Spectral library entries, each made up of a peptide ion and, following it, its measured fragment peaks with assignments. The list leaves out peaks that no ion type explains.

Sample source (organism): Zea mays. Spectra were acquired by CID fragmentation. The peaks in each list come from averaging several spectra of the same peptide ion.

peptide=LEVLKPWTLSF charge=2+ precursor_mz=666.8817
201.121=49 (int LS)
215.135=635 (a2)
229.114=54 (int EV)
235.102=143 (y2-H2O)
242.183=188 (int LK)
243.129=1000 (b2)
253.114=703 (y2)
256.142=135 (int PW-CO)
284.138=241 (int PW)
314.201=67 (a3)
341.252=60 (int VLK)
342.199=623 (b3)
348.191=74 (y3-H2O)
366.190=90 (y3)
367.175=98 (int PWT-H2O)
385.184=316 (int PWT)
427.288=88 (a4)
455.283=221 (b4)
475.274=61 (b8-H2O 2+)
484.285=91 (b8 2+)
498.265=138 (int PWTL)
513.276=116 (int KPWT)
531.815=58 (b9-H2O 2+)
575.328=50 (b10-H2O 2+)
583.371=129 (b5)
584.328=50 (b10 2+)
584.839=59 (b10 2+ M+1)
610.330=58 (y10 2+)
750.378=230 (y6)
838.518=57 (a7)
866.511=62 (b7)
878.466=205 (y7)
967.554=229 (b8)
991.546=124 (y8)
1080.637=252 (b9)
1090.621=170 (y9)
Posterior probability: 0.99

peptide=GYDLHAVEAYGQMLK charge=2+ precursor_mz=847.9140
336.111=242 (b3)
366.167=86 (int DLH)
391.231=96 (y3)
449.199=133 (b4)
558.255=320 (a5)
576.308=128 (y5)
586.254=1000 (b5)
623.808=480 (y11 2+)
629.290=194 (a6)
652.789=191 (b12 2+)
657.289=958 (b6)
680.348=386 (y12 2+)
718.310=143 (b13 2+)
737.859=193 (y13 2+)
738.361=300 (y13 2+ M+1)
756.359=485 (b7)
774.844=122 (b14 2+)
793.368=114 (y7-NH3)
810.410=195 (y7)
838.909=140 (precursor-H2O 2+)
885.388=151 (b8)
886.398=169 (b8 M+1)
939.449=463 (y8)
940.441=265 (y8 M+1)
956.435=167 (b9)
957.451=173 (b9 M+1)
1038.510=377 (y9)
1039.513=407 (y9 M+1)
1109.551=427 (y10)
1110.558=462 (y10 M+1)
1119.502=172 (b10)
1176.519=94 (b11)
1246.617=146 (y11)
1304.579=108 (b12)
Posterior probability: 0.99